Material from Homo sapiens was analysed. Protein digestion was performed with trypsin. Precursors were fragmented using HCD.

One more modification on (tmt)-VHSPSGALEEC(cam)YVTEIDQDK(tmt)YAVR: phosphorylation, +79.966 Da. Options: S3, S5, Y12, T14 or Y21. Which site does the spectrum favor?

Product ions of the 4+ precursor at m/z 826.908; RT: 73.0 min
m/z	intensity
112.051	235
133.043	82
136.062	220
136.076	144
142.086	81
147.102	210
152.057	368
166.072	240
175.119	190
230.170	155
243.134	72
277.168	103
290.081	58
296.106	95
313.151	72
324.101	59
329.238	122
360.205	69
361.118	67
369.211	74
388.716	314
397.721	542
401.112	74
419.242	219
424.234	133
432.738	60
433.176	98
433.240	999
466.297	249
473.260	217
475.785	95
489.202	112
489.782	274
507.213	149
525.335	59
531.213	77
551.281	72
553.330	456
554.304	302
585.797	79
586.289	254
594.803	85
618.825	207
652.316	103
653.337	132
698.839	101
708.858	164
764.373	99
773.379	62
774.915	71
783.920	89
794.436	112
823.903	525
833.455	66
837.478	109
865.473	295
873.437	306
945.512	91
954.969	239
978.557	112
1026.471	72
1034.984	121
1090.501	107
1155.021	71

The modification sits at Y21, so the peptide is (tmt)-VHSPSGALEEC(cam)YVTEIDQDK(tmt)Y(ph)AVR. The ions y5 2+ at 473.260, y8 2+ at 652.316 and y9 2+ at 708.858 fit Y21 and not T14. Putting the modification on Y21 matches y5 2+ at 473.260, y11 2+ at 823.903 and y12 2+ at 873.437; putting it on Y12 does not. b6 2+ at 397.721, b7 2+ at 433.240 and y11 2+ at 823.903 can be explained by Y21 but not by S5.

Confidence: 99%
Marked peaks:
imm. C(cam): 133.04
imm. Y: 136.08
y1: 175.12
tag ion: 230.17
internal LE: 243.13
b3 2+: 277.17
internal EC(cam): 290.08
internal C(cam)Y-CO: 296.11
internal PSGA: 313.15
internal C(cam)Y: 324.10
b1: 329.24
b5-H2O 2+: 360.21
b5 2+: 369.21
b6-H2O 2+: 388.72
b6 2+: 397.72
b7-H2O 2+: 424.23
b7 2+: 433.24
b2: 466.30
y5 2+: 473.26
b8 2+: 489.78
a3: 525.34
b3: 553.33
b9 2+: 554.30
y7-H2O 2+: 585.80
y7-NH3 2+: 586.29
y7 2+: 594.80
b10 2+: 618.83
y8 2+: 652.32
b11 2+: 698.84
y9 2+: 708.86
y10-H2O 2+: 764.37
y10 2+: 773.38
b6: 794.44
y11 2+: 823.90
a7: 837.48
b7: 865.47
y12 2+: 873.44
y5: 945.51
y13 2+: 954.97
b8: 978.56
y14-NH3 2+: 1026.47
y14 2+: 1034.98
y15-H2O 2+: 1090.50
y16-H2O 2+: 1155.02